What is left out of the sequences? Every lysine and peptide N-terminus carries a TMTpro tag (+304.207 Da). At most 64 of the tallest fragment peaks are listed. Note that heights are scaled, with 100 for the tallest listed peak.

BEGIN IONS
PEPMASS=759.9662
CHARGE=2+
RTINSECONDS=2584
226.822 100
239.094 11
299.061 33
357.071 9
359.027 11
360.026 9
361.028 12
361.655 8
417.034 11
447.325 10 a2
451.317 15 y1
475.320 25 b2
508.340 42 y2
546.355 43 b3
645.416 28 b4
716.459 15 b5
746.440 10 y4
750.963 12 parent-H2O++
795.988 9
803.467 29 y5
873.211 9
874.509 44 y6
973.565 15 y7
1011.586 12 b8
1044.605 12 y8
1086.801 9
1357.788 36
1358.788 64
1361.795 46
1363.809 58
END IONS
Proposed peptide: GIAVAGTHGK - near certain
Modified residues: only the fixed ones; Chemical formula: C55[13C]14H117N15[15N]4O18; Monoisotopic mass: 1517.9175 Da; Matched intensity: 42%; Bond coverage: 7 of 9; Source protein: UDP-N-acetylmuramate--L-alanine ligase (murC, P61676); Species: Bdellovibrio bacteriovorus; Measured neutral mass: 1517.918 Da

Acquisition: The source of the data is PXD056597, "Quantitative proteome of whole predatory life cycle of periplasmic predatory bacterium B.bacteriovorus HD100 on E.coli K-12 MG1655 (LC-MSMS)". Sample from Bdellovibrio bacteriovorus HD100. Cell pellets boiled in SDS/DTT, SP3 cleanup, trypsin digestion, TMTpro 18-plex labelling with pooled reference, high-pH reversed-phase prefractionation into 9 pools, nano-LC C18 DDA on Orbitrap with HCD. Experimental condition: strain: HD100 and K-12 MG1655; material: cell pellet; genotype: wild type; medium: Ca/HEPES buffer. Proteins were proteolysed with trypsin. Analysis was carried out on Orbitrap Fusion Lumos.